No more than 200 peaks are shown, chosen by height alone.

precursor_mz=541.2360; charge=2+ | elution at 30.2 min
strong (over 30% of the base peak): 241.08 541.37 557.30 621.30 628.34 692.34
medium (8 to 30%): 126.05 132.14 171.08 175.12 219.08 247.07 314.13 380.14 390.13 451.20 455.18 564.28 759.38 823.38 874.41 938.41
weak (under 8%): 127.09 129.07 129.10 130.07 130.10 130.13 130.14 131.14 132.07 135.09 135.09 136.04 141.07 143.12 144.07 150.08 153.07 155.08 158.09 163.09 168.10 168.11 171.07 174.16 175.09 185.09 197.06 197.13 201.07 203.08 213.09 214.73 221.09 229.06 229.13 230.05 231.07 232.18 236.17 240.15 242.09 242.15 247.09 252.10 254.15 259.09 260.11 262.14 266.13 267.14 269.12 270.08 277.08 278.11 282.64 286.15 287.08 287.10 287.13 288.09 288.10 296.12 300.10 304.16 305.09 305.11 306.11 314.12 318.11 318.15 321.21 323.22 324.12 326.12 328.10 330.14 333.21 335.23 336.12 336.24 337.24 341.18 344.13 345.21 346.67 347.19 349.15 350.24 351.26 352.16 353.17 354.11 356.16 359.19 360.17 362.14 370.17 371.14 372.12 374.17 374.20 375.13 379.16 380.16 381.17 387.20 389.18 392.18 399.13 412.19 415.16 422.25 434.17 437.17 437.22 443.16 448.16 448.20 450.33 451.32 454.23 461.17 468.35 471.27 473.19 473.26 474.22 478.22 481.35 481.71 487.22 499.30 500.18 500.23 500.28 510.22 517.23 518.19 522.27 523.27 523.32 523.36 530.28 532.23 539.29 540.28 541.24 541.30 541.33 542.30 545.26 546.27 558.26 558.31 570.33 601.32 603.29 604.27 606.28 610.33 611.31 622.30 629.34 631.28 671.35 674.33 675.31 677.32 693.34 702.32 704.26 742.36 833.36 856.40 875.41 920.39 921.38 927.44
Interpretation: (ac)-TDMAGLM(ox)ER (almost certain, 99%)
Elemental formula: C42H72N12O17S2
Calculated mass: 1080.4580 Da
Intensity explained: 70%
Backbone bonds with an ion: 8 of 8
Source protein: Adenylyl cyclase-associated protein 2 (Cap2, Q9CYT6)
Protein's organism: Mus musculus
Measured neutral mass: 1080.457 Da
Annotation:
- 175.12: y1 +R
- 304.16: y2 +E
- 451.20: y3 +M(ox)
- 564.28: y4 +L
- 282.64: y4++
- 621.30: y5 +G
- 692.34: y6 +A
- 346.67: y6++
- 823.38: y7 +M
- 412.19: y7++
- 938.41: y8 +D
- 144.07: b1 +(ac)-T
- 259.09: b2 +D
- 390.13: b3 +M
- 461.17: b4 +A
- 518.19: b5 +G
- 631.28: b6 +L
- 158.09: y1-NH3
- 286.15: y2-H2O
- 287.13: y2-NH3
- 387.20: y3-CH4SO
- 434.17: y3-NH3
- 500.28: y4-CH4SO
- 546.27: y4-H2O
- 557.30: y5-CH4SO
- 603.29: y5-H2O
- 604.27: y5-NH3
- 628.34: y6-CH4SO
- 674.33: y6-H2O
- 675.31: y6-NH3
- 759.38: y7-CH4SO
- 874.41: y8-CH4SO
- 920.39: y8-H2O
- 921.38: y8-NH3
- 241.08: b2-H2O
- 372.12: b3-H2O
- 443.16: b4-H2O
- 500.18: b5-H2O
- 362.14: a3
- 532.23: parent-H2O++
- 129.07: internal-AG
- 175.09: internal-MA-CO
- 203.08: internal-MA
- 219.08: internal-DM-CO
- 242.15: internal-AGL
- 247.07: internal-DM
- 260.11: internal-MAG
- 277.08: internal-M(ox)E
- 318.11: internal-DMA
- 318.15: internal-GLM(ox)
- 375.13: internal-DMAG
- 389.18: internal-AGLM(ox)
- 130.13: reporter ion
- 130.14: reporter ion
- 131.14: reporter ion
- 132.14: reporter ion
- 242.09: b2-H2O iso1
- 558.31: y5-CH4SO iso1
- 622.30: y5 iso1
- 629.34: y6-CH4SO iso1
- 693.34: y6 iso1
- 875.41: y8-CH4SO iso1

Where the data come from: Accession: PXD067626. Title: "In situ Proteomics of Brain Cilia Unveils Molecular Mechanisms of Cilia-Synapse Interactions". Species: Mus musculus. Streptavidin bead enrichment of biotinylated proteins, on-bead trypsin digestion, TMTpro labelling, pooling, high-pH reversed-phase fractionation (6 or 12 fractions); nanoLC on Accucore C18 with FAIMS on Orbitrap Exploris 480 or Ascend, HCD MS2. Sample conditions: extract: streptavidin-enriched biotinylated proteins; fraction: fraction 1. Digestion protease: trypsin. Fragmented using HCD.